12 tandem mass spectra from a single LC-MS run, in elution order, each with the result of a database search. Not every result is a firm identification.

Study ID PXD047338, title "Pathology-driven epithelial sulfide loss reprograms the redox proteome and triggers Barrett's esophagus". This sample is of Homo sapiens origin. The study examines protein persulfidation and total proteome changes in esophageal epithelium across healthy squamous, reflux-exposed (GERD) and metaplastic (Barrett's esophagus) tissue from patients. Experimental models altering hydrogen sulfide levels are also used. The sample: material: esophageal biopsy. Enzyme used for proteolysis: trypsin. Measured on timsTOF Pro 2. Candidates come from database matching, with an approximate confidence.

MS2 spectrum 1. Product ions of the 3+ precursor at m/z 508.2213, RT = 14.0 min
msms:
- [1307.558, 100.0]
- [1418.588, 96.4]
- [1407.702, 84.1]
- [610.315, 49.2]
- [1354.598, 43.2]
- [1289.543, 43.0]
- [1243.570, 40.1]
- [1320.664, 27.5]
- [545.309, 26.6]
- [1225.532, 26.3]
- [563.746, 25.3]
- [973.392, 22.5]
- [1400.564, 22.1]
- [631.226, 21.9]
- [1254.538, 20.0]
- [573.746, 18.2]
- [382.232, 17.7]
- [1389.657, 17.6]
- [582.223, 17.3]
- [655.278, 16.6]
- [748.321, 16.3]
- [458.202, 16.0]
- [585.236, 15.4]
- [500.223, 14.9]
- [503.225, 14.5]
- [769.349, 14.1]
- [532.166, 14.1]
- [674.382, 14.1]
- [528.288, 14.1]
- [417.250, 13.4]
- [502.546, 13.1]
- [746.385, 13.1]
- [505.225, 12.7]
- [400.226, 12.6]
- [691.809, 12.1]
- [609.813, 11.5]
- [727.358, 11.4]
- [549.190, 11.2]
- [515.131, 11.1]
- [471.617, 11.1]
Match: SQYEVM(+15.99)AEQNRK with an aluminium ion in place of three protons (+23.958 Da) (unlocalised)
Match confidence: tentative
Fragment ions:
y3-NH3: 400.226
y3: 417.250
prec-NH3^3+: 502.546
b4-NH3: 515.131
y4-NH3: 528.288
b4: 532.166
y4: 545.309
y9-H2O^2+: 563.746
b5: 631.226
y10-H2O: 1289.543
y10: 1307.558
y11-NH3: 1418.588

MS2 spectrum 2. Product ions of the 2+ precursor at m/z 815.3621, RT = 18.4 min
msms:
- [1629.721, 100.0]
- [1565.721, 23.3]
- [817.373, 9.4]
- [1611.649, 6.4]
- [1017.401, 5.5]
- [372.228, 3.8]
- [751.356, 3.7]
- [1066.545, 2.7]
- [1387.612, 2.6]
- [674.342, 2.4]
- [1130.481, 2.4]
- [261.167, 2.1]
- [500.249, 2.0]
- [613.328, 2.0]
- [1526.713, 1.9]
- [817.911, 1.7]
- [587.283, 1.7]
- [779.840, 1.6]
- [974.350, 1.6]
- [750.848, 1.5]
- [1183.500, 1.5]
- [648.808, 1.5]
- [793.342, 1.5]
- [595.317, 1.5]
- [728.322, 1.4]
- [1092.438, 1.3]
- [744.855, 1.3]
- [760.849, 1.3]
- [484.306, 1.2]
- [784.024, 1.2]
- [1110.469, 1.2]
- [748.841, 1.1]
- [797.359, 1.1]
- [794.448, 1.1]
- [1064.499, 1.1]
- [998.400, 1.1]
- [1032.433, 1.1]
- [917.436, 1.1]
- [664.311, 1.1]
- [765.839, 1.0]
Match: NKEQLSDMM(+31.99)M(+15.99)INK
Match confidence: speculative
Other contenders: NKEQLSDM(+15.99)MM(+31.99)INK (speculative); NKEQLSDM(+15.99)M(+31.99)MINK (speculative)
Fragment ions (first sequence):
b4: 500.249
b5-H2O: 595.317
b5: 613.328
y8: 1017.401
b9-NH3: 1092.438
y9: 1130.481
y11: 1387.612
prec: 1629.721

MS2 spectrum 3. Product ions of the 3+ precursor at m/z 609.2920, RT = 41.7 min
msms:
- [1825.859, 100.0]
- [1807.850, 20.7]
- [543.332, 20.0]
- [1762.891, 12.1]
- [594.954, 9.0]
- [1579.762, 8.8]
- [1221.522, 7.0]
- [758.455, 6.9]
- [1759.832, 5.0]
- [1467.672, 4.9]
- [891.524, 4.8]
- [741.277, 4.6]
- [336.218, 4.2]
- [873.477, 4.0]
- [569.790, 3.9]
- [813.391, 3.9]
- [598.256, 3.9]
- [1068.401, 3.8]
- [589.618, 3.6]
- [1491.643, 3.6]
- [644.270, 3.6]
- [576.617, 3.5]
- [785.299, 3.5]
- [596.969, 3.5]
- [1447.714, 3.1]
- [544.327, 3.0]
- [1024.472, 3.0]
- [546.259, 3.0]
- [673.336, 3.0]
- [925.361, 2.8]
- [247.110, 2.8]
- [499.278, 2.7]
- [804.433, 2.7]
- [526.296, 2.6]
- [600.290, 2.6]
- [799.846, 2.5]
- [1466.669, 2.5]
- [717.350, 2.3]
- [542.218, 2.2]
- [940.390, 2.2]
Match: VM(+15.99)LGETNPADSKPGTIR, carrying an aluminium ion in place of three protons (+23.958 Da) at an undetermined site
Match confidence: tentative
Fragment ions:
b2: 247.110
y6^2+: 336.218
y5-NH3: 526.296
y5: 543.332
y11-NH3^2+: 569.790
y7: 758.455
b7: 785.299
y8: 873.477
y14: 1466.669
y15: 1579.762
prec: 1825.859

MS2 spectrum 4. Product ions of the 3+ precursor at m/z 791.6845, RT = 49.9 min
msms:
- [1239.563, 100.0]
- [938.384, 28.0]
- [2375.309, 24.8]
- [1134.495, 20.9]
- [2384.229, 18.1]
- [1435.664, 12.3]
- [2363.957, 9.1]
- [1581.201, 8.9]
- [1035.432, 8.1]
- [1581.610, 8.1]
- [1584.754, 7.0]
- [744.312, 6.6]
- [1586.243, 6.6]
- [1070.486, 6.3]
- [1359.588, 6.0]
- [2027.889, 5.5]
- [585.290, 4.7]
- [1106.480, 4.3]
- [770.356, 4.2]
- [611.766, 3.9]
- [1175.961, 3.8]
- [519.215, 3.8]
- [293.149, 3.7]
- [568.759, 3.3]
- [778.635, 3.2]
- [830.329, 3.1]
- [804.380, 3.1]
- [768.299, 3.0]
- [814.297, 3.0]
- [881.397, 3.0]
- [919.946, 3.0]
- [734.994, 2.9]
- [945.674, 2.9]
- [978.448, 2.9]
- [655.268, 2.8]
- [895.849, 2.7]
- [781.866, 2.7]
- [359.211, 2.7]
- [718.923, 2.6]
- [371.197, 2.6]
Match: RM(+15.99)EDEGGFPVPQEN(+0.98)GQPESPR
Match confidence: speculative
Fragment ions:
y5^2+: 293.149
y5: 585.290
y11-NH3^2+: 611.766
int PQEN(+0.98)GQ: 655.268
b8: 938.384
b9: 1035.432
b10-CH4SO: 1070.486
b10: 1134.495
y11: 1239.563
b12: 1359.588
y13: 1435.664

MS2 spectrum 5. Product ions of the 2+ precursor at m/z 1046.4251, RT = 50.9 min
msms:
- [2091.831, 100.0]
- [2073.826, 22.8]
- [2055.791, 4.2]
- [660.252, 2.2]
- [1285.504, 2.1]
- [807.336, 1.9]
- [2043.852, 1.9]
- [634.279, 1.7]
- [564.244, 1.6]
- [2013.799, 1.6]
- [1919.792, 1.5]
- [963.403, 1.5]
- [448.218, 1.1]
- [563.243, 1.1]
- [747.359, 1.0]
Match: GDRSEDFGVNEDLADSDAR with an aluminium ion in place of three protons (+23.958 Da); the site is not settled
Match confidence: tentative
Fragment ions:
y4: 448.218
y5: 563.243
y6: 634.279
b6: 660.252
y7: 747.359
b7: 807.336
b9: 963.403
y12: 1285.504
y17: 1919.792
prec: 2091.831

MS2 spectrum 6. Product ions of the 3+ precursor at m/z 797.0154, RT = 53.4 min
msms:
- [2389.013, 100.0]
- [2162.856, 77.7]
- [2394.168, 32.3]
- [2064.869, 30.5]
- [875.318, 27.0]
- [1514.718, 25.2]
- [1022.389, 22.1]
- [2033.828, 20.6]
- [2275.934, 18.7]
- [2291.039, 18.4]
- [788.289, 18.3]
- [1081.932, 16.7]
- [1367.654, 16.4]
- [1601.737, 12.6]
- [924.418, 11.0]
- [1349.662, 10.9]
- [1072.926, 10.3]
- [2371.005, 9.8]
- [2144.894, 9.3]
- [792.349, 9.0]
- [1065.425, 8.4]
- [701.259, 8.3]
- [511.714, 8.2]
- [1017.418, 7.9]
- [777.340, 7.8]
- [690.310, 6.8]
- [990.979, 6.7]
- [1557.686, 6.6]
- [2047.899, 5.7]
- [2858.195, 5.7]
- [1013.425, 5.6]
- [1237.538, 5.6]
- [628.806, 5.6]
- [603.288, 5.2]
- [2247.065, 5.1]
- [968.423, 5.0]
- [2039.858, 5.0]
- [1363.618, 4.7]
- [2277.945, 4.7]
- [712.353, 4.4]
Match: LLEGEDAHLSSSQFSSGSQS(+79.97)SR
Match confidence: speculative
Other contenders: LLEGEDAHLSSSQFSSGSQSS(+79.97)R (speculative); LLEGEDAHLSSSQFSSGS(+79.97)QSSR (speculative)
Fragment ions (first sequence):
y6-H3PO4: 603.288
y7-H3PO4: 690.310
y6: 701.259
y8-H3PO4: 777.340
y7: 788.289
y8: 875.318
y9-H3PO4: 924.418
y19-H3PO4^2+: 968.423
y19^2+: 1017.418
y9: 1022.389
y20-H2O^2+: 1072.926
y20^2+: 1081.932
b13: 1367.654
b14: 1514.718
b15: 1601.737
y19: 2033.828
y20-H3PO4: 2064.869
y20: 2162.856
y21: 2275.934
prec: 2389.013

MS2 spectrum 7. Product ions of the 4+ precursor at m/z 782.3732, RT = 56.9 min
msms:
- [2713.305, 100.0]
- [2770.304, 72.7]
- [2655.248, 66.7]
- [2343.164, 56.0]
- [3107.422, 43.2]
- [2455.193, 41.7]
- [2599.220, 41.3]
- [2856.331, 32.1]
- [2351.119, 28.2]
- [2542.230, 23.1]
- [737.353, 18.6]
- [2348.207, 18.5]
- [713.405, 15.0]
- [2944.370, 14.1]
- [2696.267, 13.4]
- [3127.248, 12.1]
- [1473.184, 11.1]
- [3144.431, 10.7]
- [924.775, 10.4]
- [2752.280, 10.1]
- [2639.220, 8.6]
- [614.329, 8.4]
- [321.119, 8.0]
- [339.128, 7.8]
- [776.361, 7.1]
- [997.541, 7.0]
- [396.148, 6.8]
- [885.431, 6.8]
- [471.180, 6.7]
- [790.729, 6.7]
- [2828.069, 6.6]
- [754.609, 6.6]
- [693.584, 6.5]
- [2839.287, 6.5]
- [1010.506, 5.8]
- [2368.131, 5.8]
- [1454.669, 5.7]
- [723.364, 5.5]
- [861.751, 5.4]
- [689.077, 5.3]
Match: EASS(-18.01)GGGGSSSNFHINVEESVDGQVVSSHKR
Match confidence: speculative
Other contenders: EAS(-18.01)SGGGGSSSNFHINVEESVDGQVVSSHKR (speculative); E(-18.01)ASSGGGGSSSNFHINVEESVDGQVVSSHKR (speculative)
Fragment ions (first sequence):
b4-H2O: 339.128
b5-H2O: 396.148
b6: 471.180
y5: 614.329
y6: 713.405
y16^2+: 885.431
y9: 997.541
y18^2+: 1010.506
y29-H2O^2+: 1454.669
y21-NH3: 2351.119
y21: 2368.131
y22: 2455.193
y23: 2542.230
y24: 2599.220
y25-NH3: 2639.220
y26-NH3: 2696.267
y26: 2713.305
y27-H2O: 2752.280
y27: 2770.304
y28: 2839.287

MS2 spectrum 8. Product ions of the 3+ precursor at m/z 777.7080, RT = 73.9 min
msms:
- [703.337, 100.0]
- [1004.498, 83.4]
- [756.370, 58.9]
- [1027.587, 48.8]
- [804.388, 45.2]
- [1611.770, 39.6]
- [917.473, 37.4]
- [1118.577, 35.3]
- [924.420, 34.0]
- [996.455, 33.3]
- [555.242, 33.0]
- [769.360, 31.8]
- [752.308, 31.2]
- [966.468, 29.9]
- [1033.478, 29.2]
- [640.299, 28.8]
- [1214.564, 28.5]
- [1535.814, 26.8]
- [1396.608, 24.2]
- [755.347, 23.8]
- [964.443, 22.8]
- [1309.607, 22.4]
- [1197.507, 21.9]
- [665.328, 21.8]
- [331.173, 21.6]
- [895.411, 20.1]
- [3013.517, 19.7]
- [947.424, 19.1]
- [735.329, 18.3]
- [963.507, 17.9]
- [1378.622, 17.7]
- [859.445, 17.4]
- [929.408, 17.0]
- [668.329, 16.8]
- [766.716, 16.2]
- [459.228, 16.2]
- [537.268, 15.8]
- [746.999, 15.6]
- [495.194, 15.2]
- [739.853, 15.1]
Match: QSNNKYAASSYLSLTPEQW(+15.99)K
Match confidence: speculative
Fragment ions:
y2-H2O: 331.173
b5-NH3: 555.242
y5: 703.337
b6: 735.329
y6: 804.388
y7: 917.473
b9-NH3: 947.424
b9: 964.443
y8: 1004.498
b10-H2O: 1033.478
b11-NH3: 1197.507
b11: 1214.564
b12-H2O: 1309.607
b15-NH3: 1611.770

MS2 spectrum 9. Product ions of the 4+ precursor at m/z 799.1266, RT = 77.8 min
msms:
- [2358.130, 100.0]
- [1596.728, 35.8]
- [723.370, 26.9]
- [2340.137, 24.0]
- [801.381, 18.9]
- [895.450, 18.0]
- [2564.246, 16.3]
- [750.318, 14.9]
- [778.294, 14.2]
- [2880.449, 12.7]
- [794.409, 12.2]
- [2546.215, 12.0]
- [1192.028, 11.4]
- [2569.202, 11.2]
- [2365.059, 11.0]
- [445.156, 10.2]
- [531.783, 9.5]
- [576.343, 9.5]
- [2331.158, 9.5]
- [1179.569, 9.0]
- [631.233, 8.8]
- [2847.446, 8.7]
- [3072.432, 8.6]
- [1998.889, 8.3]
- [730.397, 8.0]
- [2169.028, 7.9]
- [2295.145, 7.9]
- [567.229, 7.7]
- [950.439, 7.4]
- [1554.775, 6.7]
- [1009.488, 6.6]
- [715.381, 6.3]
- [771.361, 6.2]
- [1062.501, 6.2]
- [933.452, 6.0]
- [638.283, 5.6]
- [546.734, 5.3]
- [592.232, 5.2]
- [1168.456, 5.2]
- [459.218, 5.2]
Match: DAEEWFHTKSAELNKEVST(-18.01)NTAM(+15.99)IQTSK
Match confidence: speculative
Other contenders: DAEEWFHTKSAELNKEVS(-18.01)TNTAM(+15.99)IQTSK (speculative); DAEEWFHT(-18.01)KSAELNKEVSTNTAM(+15.99)IQTSK (speculative)
Fragment ions (first sequence):
b4: 445.156
y5: 576.343
b5: 631.233
y6: 723.370
b6: 778.294
y7: 794.409
y8: 895.450
y9: 1009.488
y11: 1179.569
b21-NH3^2+: 1192.028
y23-NH3: 2546.215

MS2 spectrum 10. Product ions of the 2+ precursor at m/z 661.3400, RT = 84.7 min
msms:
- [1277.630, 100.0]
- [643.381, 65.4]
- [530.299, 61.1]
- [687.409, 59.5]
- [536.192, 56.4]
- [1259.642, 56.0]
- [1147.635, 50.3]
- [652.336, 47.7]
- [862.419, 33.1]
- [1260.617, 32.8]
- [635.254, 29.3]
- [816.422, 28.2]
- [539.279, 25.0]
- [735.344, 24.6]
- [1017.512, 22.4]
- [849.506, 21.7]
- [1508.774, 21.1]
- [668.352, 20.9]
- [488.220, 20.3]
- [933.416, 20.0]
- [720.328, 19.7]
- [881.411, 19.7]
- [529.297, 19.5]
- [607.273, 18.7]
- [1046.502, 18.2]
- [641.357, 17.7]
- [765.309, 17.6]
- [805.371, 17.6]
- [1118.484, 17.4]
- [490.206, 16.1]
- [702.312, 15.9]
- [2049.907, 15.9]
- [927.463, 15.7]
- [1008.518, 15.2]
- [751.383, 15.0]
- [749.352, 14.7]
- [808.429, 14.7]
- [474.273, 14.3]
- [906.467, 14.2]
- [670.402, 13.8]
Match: no peptide assigned

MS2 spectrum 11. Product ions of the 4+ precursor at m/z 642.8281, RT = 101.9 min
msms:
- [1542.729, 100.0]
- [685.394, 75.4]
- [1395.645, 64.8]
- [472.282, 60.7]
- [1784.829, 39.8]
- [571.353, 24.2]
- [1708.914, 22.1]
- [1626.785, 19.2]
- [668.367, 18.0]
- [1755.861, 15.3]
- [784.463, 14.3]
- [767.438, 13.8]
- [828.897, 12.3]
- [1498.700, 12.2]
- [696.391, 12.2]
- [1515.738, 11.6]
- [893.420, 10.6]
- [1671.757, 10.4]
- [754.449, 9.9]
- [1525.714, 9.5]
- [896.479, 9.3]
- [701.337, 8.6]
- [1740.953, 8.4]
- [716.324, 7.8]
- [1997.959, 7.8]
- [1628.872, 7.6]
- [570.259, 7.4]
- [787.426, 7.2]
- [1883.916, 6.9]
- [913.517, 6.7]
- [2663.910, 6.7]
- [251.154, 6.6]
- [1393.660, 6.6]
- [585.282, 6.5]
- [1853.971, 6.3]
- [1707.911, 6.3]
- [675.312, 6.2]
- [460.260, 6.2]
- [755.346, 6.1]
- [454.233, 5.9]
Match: LHEW(+31.99)TKPENLDFIEVNVSLPR
Match confidence: speculative
Fragment ions:
b2: 251.154
y4: 472.282
y5: 571.353
y6-NH3: 668.367
y6: 685.394
int PENLDF: 716.324
y7-NH3: 767.438
y7: 784.463
y8-NH3: 896.479
y8: 913.517
b11: 1395.645
b12-NH3: 1525.714
b12: 1542.729
b14: 1784.829
b15: 1883.916
b16: 1997.959

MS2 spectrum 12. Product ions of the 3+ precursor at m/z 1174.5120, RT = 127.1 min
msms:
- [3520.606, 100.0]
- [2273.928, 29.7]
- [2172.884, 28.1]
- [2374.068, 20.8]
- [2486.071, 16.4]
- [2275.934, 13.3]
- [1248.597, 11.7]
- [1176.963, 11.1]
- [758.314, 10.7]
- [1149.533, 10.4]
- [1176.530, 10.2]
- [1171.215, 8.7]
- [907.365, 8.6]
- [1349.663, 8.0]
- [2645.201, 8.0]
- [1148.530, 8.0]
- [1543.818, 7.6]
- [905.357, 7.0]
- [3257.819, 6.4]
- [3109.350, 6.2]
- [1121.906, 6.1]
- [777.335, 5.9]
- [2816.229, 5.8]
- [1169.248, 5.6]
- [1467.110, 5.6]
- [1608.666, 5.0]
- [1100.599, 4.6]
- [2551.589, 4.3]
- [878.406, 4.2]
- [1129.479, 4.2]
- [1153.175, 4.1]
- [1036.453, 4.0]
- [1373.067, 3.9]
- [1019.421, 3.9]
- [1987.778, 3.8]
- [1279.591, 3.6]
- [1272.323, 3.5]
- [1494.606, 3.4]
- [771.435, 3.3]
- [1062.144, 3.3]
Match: SNLFEDATSALVTGQSYENMVTEIM(+31.99)SM(+15.99)GYER
Match confidence: speculative
Other contenders: SNLFEDATSALVTGQSYENM(+31.99)VTEIMSM(+15.99)GYER (speculative)
Fragment ions (first sequence):
y6: 758.314
b7: 777.335
b10-NH3: 1019.421
b10: 1036.453
b11: 1149.533
prec-CH4SO^3+: 1153.175
b12: 1248.597
b13: 1349.663
y12: 1494.606
y13: 1608.666
y16: 1987.778
y18: 2172.884
y19: 2273.928
y21: 2486.071
y25: 2816.229